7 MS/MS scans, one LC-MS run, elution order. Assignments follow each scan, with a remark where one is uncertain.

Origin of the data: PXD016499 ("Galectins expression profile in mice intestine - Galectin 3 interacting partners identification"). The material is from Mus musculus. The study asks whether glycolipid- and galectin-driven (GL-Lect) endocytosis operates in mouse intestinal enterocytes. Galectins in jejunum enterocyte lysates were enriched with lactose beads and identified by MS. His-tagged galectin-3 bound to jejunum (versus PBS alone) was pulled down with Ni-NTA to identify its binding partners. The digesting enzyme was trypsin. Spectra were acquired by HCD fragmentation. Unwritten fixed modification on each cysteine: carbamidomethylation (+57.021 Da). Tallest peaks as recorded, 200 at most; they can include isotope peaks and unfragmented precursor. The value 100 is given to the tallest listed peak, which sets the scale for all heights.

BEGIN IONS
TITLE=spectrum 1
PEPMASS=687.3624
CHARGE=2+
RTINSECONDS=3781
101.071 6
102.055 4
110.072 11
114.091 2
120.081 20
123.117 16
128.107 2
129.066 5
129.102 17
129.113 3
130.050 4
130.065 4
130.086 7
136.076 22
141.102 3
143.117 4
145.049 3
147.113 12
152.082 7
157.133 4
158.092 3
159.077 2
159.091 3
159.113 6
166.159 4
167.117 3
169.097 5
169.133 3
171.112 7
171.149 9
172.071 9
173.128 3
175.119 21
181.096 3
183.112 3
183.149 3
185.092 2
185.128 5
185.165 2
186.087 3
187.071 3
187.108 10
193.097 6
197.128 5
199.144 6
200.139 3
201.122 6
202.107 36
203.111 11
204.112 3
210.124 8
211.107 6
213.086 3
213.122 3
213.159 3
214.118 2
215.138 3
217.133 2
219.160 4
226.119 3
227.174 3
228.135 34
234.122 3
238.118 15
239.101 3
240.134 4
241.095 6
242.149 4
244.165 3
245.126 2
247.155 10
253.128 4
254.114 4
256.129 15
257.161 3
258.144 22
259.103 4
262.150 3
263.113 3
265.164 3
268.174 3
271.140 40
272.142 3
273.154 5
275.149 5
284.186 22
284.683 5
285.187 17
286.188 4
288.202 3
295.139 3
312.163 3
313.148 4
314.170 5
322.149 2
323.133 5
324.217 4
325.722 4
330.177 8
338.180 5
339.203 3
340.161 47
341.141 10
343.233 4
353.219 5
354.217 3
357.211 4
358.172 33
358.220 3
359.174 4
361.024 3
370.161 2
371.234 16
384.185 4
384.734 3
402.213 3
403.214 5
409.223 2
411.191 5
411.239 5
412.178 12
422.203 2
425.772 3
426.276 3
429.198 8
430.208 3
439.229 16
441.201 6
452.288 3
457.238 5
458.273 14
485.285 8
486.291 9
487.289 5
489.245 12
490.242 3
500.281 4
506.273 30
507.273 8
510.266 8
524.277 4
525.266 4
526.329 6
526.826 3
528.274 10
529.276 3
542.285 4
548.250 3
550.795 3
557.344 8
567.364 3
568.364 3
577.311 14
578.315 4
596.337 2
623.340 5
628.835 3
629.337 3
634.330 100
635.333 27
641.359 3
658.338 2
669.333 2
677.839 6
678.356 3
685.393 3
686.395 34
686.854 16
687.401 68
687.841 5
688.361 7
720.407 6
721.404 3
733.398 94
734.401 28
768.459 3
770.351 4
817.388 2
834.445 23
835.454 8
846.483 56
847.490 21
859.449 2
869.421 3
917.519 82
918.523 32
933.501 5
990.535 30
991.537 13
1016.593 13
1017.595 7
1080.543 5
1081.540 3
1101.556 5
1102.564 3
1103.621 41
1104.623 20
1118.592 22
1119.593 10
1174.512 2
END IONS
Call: [Acetyl]-NVQGVNYVSPVR [0.80]
Measured neutral mass: 1372.710 Da
Peak annotations: 228.135 a2; 990.535 y9; 834.445 y7; 136.076 imm Y; 1118.592 y10; 175.119 y1; 371.234 y3; 238.118 b2-H2O; 256.129 b2; 458.273 y4; 991.537 y9 13C; 1119.593 y10 13C; 835.454 y7 13C; 557.344 y5; 441.201 b4; 720.407 y6; 101.071 imm Q; 933.501 y8; 129.066 a1; 1101.556 y10-NH3; 384.185 b3; 550.795 y10-H2O^2; 129.113 imm R; 354.217 y3-NH3; 1102.564 y10-NH3 13C; 158.092 y1-NH3; 678.356 precursor-H2O^2; 257.161 y2-NH3; 239.101 b2-NH3; 721.404 y6 13C; 817.388 b7

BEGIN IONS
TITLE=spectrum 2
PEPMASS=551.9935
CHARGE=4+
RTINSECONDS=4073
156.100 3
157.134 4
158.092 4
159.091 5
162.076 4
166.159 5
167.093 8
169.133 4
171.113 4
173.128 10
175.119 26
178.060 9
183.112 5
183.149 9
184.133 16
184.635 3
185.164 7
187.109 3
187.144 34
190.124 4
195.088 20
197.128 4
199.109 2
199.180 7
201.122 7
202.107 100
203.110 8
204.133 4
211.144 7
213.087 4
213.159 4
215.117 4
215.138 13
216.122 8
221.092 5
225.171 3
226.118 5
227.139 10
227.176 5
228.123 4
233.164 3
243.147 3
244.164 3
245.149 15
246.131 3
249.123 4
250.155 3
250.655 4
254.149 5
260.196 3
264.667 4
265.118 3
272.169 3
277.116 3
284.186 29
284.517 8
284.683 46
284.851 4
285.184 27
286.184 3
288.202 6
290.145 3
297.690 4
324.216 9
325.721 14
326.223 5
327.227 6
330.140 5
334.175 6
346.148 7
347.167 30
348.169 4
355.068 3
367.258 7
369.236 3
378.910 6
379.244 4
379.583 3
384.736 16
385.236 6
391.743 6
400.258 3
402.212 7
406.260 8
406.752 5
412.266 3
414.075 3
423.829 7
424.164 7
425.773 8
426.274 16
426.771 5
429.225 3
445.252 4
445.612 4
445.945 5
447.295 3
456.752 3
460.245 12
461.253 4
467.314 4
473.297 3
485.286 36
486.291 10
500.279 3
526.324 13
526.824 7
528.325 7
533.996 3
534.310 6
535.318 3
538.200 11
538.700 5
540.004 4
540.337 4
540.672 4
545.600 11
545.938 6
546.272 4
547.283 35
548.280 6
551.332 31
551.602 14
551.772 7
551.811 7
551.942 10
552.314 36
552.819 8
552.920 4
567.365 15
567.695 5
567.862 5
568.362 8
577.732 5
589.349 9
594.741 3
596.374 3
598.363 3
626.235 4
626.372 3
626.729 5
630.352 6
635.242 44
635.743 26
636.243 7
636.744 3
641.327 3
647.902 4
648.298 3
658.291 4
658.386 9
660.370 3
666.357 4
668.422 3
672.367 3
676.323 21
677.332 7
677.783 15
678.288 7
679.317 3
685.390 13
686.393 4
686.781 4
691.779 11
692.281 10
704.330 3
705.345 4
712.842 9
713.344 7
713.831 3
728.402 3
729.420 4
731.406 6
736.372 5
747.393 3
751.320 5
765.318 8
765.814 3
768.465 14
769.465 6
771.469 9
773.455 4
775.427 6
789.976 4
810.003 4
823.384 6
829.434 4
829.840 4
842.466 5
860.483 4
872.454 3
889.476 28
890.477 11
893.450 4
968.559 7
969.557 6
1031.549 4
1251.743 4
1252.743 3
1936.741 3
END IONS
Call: GHPDLQGQPADDIFESIGDR + a calcium ion in place of two protons (+37.947 Da) (site open) [0.90]
Protein's organism: Mus musculus | Measured neutral mass: 2203.945 Da
Peak annotations: 635.242 b12^2; 547.283 y5; 347.167 y3; 175.119 y1; 635.743 b12^2 13C; 676.323 y6; 195.088 b2; 677.783 y12-H2O^2; 460.245 y4; 691.779 b13^2; 692.281 b13^2 13C; 167.093 a2; 765.318 b14^2; 636.243 b12^2 13C2; 678.288 y12-H2O^2 13C; 677.332 y6 13C; 823.384 y7; 330.140 y3-NH3; 577.732 b11^2; 626.729 b12-NH3^2; 829.840 b15^2; 348.169 y3 13C; 158.092 y1-NH3; 626.235 b12-H2O^2; 686.781 y12^2; 461.253 y4 13C; 765.814 b14^2 13C; 636.744 b12^2 13C3; 290.145 y2

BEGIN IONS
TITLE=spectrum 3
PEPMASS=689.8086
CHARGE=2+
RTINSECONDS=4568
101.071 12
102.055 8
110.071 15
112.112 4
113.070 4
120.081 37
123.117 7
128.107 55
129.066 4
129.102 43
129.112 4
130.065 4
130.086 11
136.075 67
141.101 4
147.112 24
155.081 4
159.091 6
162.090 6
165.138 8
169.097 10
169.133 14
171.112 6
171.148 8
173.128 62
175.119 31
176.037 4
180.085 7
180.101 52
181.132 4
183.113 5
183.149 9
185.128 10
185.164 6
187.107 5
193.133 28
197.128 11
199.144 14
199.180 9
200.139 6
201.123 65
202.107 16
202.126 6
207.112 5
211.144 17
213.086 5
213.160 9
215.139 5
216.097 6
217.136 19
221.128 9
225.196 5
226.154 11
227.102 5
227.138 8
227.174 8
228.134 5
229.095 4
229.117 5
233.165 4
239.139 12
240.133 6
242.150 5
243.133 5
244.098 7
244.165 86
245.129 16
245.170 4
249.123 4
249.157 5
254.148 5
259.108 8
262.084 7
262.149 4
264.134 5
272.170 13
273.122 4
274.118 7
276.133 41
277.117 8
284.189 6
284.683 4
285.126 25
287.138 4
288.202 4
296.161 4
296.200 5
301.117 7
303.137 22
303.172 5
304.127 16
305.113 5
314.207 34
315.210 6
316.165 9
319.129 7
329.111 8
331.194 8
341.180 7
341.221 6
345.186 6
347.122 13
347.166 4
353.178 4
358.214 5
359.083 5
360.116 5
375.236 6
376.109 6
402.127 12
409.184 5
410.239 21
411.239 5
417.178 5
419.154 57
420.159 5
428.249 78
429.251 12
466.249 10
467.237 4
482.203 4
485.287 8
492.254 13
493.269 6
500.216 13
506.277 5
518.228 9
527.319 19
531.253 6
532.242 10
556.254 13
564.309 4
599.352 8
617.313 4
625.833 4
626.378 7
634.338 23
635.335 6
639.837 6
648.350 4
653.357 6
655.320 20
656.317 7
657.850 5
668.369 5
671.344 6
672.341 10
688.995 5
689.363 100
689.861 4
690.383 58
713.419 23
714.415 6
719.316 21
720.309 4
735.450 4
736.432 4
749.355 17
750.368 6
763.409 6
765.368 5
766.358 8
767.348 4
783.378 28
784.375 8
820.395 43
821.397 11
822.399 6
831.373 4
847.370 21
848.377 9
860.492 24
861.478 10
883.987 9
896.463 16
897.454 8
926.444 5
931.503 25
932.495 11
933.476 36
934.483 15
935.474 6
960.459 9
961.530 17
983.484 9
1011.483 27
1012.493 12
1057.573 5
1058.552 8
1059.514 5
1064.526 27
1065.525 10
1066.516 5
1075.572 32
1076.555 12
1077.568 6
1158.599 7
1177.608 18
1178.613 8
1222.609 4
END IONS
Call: [Delta:H(2)C(2)]-NYDIQYFSM[Oxidation]R [0.70]
Measured neutral mass: 1377.603 Da
Peak annotations: 136.075 imm Y; 419.154 b3; 276.133 a2; 120.081 imm F; 175.119 y1; 783.378 y6-CH4SO; 1011.483 y8-CH4SO; 847.370 y6; 719.316 y5; 655.320 y5-CH4SO; 896.463 y7-CH4SO; 304.127 b2; 492.254 y4-CH4SO; 556.254 y4; 101.071 imm Q; 1012.493 y8-CH4SO 13C; 402.127 b3-NH3; 532.242 b4; 848.377 y6 13C; 960.459 y7; 784.375 y6-CH4SO 13C; 345.186 y3-CH4SO; 420.159 b3 13C; 409.184 y3; 129.112 imm R; 113.070 a1

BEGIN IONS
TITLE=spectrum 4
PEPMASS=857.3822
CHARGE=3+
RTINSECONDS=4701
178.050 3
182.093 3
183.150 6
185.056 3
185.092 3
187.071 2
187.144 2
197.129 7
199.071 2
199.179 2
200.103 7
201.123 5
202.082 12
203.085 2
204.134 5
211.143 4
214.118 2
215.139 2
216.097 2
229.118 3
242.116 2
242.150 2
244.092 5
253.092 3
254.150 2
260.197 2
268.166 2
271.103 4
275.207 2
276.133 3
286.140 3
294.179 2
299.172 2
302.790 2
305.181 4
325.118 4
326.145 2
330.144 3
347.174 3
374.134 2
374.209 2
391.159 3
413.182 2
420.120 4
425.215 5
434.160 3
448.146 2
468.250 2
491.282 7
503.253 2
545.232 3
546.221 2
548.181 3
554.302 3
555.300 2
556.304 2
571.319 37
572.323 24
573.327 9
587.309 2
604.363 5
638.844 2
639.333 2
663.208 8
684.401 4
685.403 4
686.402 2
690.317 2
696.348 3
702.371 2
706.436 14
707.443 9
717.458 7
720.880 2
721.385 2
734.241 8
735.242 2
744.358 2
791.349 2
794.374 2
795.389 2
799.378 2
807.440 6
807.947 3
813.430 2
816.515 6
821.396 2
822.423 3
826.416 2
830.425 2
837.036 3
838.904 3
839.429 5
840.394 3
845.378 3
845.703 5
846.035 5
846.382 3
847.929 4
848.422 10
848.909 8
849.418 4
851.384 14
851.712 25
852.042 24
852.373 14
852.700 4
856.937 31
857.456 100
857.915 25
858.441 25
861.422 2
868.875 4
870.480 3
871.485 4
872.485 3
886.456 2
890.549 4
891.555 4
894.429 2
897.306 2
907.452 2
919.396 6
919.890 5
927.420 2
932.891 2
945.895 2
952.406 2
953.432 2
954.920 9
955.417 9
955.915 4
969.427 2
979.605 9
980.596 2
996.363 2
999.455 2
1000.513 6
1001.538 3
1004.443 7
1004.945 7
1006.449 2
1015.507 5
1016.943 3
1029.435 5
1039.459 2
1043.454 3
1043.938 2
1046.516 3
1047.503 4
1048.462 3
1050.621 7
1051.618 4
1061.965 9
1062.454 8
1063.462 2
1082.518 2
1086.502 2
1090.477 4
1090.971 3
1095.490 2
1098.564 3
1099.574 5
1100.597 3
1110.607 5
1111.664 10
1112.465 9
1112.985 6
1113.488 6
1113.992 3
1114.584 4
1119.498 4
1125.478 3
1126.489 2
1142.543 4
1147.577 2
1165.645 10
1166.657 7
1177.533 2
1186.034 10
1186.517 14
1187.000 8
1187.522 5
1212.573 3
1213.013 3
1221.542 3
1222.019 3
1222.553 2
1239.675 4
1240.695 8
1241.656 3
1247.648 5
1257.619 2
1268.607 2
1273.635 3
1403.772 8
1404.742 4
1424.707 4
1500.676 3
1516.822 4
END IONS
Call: no reliable match
Measured neutral mass: 2569.125 Da

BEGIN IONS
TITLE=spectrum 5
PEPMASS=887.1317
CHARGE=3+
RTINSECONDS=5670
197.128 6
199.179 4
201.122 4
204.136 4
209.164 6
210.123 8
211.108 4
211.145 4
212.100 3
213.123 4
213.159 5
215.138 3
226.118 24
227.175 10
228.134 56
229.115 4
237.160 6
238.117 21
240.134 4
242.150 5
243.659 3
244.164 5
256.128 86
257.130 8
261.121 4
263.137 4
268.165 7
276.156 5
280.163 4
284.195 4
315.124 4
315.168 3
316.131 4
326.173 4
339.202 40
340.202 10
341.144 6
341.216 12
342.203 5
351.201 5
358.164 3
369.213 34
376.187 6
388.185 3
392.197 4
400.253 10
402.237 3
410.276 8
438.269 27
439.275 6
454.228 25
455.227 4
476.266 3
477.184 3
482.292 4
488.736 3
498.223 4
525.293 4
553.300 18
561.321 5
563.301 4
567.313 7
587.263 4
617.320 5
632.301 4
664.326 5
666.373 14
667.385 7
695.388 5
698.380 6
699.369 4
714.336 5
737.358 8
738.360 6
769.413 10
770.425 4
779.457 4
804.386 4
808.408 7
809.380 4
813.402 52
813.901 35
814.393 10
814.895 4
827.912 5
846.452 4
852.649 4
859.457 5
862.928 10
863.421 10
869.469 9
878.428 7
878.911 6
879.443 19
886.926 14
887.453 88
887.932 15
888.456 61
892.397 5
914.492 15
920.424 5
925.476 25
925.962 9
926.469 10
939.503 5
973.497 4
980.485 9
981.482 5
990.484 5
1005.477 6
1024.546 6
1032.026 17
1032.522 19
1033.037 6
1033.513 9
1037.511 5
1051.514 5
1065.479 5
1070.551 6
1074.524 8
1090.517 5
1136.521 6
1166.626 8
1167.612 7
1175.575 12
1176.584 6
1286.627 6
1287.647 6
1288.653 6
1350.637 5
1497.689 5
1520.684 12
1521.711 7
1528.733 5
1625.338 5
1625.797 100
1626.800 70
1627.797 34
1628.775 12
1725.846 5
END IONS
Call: [Acetyl]-NVLLDPQLVPGGGASEMAVAHALTEK [0.85]
Precursor mass error: +1.7 ppm | Share of listed intensity explained: 51% | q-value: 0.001 | Protein's organism: Mus musculus | Measured neutral mass: 2658.373 Da
Peak annotations: 1625.797 y17; 256.128 b2; 1626.800 y17 13C; 228.134 a2; 813.402 y17^2; 339.202 internal-PQL; 813.901 y17^2 13C; 369.213 b3; 1627.797 y17 13C2; 438.269 internal-PQLV; 454.228 internal-LDPQ; 226.118 internal-PQ; 238.117 b2-H2O; 1032.522 y21^2 13C; 1032.026 y21^2; 341.216 a3; 227.175 internal-LL; 769.413 y7; 340.202 internal-PQL 13C; 862.928 y18^2; 257.130 b2 13C; 341.144 internal-DPQ; 1070.551 y10; 698.380 y6; 1286.627 y12; 197.128 internal-VP; 439.275 internal-PQLV 13C; 213.159 internal-VL; 351.201 b3-H2O; 242.150 internal-QL; 939.503 y9; 561.321 y5; 276.156 y2; 1528.733 y16; 455.227 internal-LDPQ 13C; 804.386 y17-H2O^2; 482.292 b4; 199.179 internal-LL-CO; 201.122 internal-LD-CO; 229.115 internal-LD; 215.138 internal-LT; 212.100 internal-PGG

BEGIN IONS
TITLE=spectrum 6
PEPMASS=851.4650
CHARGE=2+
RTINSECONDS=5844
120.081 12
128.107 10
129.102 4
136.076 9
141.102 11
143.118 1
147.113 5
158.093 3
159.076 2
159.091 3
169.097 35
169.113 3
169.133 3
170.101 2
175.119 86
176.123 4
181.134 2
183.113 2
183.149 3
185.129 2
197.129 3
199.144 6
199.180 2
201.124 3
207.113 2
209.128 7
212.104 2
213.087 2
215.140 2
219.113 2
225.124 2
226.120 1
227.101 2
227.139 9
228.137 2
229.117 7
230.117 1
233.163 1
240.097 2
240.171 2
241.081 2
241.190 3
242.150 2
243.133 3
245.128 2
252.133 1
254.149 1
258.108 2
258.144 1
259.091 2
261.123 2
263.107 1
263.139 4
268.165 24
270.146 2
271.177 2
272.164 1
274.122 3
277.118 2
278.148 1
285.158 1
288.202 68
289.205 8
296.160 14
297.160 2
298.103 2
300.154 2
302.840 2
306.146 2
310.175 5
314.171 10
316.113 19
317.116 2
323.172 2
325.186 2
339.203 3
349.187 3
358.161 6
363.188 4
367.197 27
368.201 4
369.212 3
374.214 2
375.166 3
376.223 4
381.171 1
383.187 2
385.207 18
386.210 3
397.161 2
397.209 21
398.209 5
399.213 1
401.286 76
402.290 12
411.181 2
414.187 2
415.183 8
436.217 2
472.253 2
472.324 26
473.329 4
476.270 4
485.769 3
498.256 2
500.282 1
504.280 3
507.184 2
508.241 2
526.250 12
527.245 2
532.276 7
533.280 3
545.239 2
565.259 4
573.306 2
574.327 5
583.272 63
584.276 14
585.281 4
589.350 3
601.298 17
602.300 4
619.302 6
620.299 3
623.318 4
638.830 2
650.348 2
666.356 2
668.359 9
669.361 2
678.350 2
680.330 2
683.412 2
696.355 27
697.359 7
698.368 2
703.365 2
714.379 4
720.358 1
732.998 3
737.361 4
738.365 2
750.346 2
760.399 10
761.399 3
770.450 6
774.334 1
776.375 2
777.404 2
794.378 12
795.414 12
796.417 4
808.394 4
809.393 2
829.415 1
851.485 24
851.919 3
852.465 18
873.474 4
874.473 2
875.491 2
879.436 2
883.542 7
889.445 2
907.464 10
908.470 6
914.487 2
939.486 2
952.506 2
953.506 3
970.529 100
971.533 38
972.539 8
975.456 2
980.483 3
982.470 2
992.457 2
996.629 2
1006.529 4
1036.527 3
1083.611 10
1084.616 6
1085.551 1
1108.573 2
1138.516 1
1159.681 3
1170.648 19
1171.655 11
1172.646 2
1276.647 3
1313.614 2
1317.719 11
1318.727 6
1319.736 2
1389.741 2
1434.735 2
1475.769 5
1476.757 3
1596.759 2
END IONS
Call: [Acetyl]-LASAFSLPIGESLAQR [0.85]
Precursor mass error: +3.4 ppm | Share of listed intensity explained: 42% | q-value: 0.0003 | Protein's organism: Mus musculus | Measured neutral mass: 1700.915 Da
Peak annotations: 970.529 y9; 175.119 y1; 971.533 y9 13C; 367.197 b4-H2O; 268.165 internal-PIG; 397.209 internal-PIGE; 1170.648 y11; 385.207 b4; 601.298 b6-H2O; 296.160 b3-H2O; 120.081 imm F; 1317.719 y12; 1171.655 y11 13C; 1083.611 y10; 314.171 b3; 128.107 a1; 760.399 y7; 227.139 b2; 972.539 y9 13C2; 209.128 b2-H2O; 532.276 b5; 1318.727 y12 13C; 1084.616 y10 13C; 619.302 b6; 199.144 a2; 574.327 y5; 398.209 internal-PIGE 13C; 1475.769 y14; 368.201 b4-H2O 13C; 602.300 b6-H2O 13C; 873.474 y8; 176.123 y1 13C; 714.379 b7-H2O; 158.093 y1-NH3; 953.506 y9-NH3; 761.399 y7 13C; 485.769 y9^2; 504.280 a5; 386.210 b4 13C; 533.280 b5 13C; 306.146 internal-SAF; 952.506 y9-H2O; 650.348 y12-H2O^2; 374.214 y3; 297.160 b3-H2O 13C; 874.473 y8 13C; 703.365 y6; 300.154 internal-IGE; 1319.736 y12 13C2; 399.213 internal-PIGE 13C2

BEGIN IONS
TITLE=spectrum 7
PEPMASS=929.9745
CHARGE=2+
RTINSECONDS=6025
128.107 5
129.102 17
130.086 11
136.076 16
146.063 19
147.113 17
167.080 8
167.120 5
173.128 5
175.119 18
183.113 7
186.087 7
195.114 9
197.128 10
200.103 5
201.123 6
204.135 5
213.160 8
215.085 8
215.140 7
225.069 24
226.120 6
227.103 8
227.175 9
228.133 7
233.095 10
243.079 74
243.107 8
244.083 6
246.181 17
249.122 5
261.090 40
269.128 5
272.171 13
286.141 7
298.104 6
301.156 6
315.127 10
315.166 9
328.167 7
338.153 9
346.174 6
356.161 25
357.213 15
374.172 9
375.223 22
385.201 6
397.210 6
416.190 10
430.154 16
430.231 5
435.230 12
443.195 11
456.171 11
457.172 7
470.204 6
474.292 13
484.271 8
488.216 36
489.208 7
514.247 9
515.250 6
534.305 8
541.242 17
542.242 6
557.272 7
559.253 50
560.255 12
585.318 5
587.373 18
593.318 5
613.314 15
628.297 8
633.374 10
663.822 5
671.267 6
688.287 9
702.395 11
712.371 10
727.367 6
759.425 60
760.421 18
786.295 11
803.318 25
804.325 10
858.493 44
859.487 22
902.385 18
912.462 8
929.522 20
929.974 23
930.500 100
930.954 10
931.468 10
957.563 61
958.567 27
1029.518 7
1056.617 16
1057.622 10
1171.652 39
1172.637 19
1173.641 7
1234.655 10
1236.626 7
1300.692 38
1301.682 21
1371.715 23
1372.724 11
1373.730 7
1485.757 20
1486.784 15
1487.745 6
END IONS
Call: [Acetyl]-MSINAEDVVVGDLVEVK [0.55]
Measured neutral mass: 1857.934 Da
Peak annotations: 243.079 b2-H2O; 957.563 y9; 759.425 y7; 559.253 b5; 858.493 y8; 261.090 b2; 1171.652 y11; 1300.692 y12; 488.216 b4; 958.567 y9 13C; 803.318 b7; 356.161 b3-H2O; 1371.715 y13; 929.974 precursor^2; 375.223 y3; 1485.757 y14; 146.063 a1; 587.373 y5; 902.385 b8; 246.181 y2; 129.102 y1-H2O; 541.242 b5-H2O; 147.113 y1; 430.154 internal-NAED; 1056.617 y10; 357.213 y3-H2O; 474.292 y4; 560.255 b5 13C; 786.295 b7-NH3; 1372.724 y13 13C; 130.086 y1-NH3; 702.395 y6; 1057.622 y10 13C; 233.095 a2; 804.325 b7 13C; 315.127 internal-NAE; 374.172 b3; 688.287 b6; 315.166 internal-SIN; 213.160 internal-LV; 1373.730 y13 13C2; 183.113 internal-SI-H2O; 228.133 internal-IN; 186.087 internal-NA; 286.141 internal-GDL; 470.204 b4-H2O; 244.083 b2-H2O 13C; 346.174 a3; 671.267 b6-NH3; 542.242 b5-H2O 13C; 201.123 internal-SI; 173.128 internal-SI-CO